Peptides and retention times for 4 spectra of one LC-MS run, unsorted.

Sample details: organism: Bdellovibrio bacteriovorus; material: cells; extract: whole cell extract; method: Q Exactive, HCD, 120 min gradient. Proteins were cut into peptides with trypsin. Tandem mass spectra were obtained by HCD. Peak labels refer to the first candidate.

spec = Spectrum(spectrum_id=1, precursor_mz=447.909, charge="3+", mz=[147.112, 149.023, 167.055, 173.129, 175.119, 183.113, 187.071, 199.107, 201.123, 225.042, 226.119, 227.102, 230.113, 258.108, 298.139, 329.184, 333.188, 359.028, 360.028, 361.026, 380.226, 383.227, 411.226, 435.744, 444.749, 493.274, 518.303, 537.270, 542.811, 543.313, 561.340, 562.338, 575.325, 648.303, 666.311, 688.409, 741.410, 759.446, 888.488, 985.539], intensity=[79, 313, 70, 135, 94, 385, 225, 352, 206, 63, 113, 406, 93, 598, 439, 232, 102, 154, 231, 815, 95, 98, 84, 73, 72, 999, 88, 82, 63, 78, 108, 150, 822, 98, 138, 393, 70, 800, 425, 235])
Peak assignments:
| m/z | ion |
|---|---|
| 175.119 | y1 |
| 187.071 | int. GE |
| 199.107 | int. PE-CO |
| 227.102 | int. PE |
| 230.113 | a3 |
| 258.108 | b3 |
| 298.139 | int. PEA |
| 333.188 | y3 |
| 380.226 | y7²⁺ |
| 411.226 | int. PEAI |
| 435.744 | y8-H2O²⁺ |
| 444.749 | y8²⁺ |
| 493.274 | y9²⁺ |
| 518.303 | y4 |
| 542.811 | y10²⁺ |
| 543.313 | y10²⁺ iso1 |
| 575.325 | y5 |
| 688.409 | y6 |
| 759.446 | y7 |
| 888.488 | y8 |
| 985.539 | y9 |
Peptide candidates:
- AGEVPEAIGK(cam)ASR: probable, 90%
RT (min): 50.1

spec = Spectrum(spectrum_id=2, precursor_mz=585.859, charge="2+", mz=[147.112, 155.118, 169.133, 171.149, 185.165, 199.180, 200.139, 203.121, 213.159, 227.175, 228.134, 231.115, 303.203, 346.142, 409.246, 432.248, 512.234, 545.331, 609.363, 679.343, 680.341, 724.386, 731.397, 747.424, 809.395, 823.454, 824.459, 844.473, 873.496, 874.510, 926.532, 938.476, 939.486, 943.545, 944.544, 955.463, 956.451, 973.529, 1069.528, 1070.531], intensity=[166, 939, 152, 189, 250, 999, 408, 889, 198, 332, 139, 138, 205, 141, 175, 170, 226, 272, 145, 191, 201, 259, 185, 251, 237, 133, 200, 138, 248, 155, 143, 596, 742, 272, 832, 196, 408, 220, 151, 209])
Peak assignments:
| m/z | ion |
|---|---|
| 147.112 | y1 |
| 199.180 | a2 |
| 227.175 | b2 |
| 303.203 | y3 |
| 432.248 | y4 |
| 545.331 | y5 |
| 609.363 | b6-NH3 |
| 873.496 | y8 |
| 926.532 | y9-H2O |
| 944.544 | y9 |
Peptide candidates:
- LIATQVLEVGK: confident, 99%
RT (min): 99.3

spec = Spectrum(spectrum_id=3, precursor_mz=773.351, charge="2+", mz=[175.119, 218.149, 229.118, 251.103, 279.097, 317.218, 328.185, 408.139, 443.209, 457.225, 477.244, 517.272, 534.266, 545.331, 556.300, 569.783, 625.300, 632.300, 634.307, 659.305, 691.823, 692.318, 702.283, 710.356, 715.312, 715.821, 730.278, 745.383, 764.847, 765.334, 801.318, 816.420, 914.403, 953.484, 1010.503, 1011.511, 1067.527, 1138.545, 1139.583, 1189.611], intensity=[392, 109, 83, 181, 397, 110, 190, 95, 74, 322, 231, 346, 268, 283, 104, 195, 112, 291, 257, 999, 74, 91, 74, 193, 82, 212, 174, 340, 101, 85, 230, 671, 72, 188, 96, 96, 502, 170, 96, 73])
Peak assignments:
| m/z | ion |
|---|---|
| 175.119 | y1 |
| 229.118 | int. IN(deam) |
| 251.103 | a2 |
| 279.097 | b2 |
| 408.139 | b3 |
| 477.244 | y8²⁺ |
| 517.272 | y4 |
| 534.266 | y10²⁺ |
| 569.783 | y11²⁺ |
| 625.300 | y12-H2O²⁺ |
| 632.300 | y5 |
| 634.307 | y12²⁺ |
| 691.823 | y13²⁺ |
| 702.283 | a7 |
| 730.278 | b7 |
| 745.383 | y6 |
| 764.847 | prec-NH3²⁺ |
| 801.318 | b8 |
| 816.420 | y7 |
| 914.403 | b9 |
| 953.484 | y8 |
| 1010.503 | y9 |
| 1011.511 | y9 iso1 |
| 1067.527 | y10 |
| 1138.545 | y11 |
Peptide candidates:
- YDEAGGHAIN(deam)NIDR: probable, 95%
RT (min): 58.2

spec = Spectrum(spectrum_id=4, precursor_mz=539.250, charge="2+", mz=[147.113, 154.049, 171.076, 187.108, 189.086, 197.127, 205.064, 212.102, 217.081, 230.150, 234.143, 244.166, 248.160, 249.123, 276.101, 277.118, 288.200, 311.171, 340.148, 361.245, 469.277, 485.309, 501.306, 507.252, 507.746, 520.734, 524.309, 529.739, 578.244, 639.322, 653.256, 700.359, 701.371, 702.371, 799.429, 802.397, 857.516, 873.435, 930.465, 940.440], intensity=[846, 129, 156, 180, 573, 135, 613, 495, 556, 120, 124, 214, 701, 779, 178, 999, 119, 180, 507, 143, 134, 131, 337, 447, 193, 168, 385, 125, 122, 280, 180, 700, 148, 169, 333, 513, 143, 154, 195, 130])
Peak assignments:
| m/z | ion |
|---|---|
| 147.113 | y1 |
| 205.064 | b2 |
| 212.102 | b3-CH4SO |
| 230.150 | y2-H2O |
| 248.160 | y2 |
| 276.101 | b3 |
| 361.245 | y3 |
| 507.252 | prec-CH4SO²⁺ |
| 524.309 | y4 |
| 653.256 | b6-CH4SO |
| 802.397 | y6 |
| 873.435 | y7 |
| 930.465 | y8 |
Peptide candidates:
- M(ox)GAYDYLTK: confident, 99%
RT (min): 78.5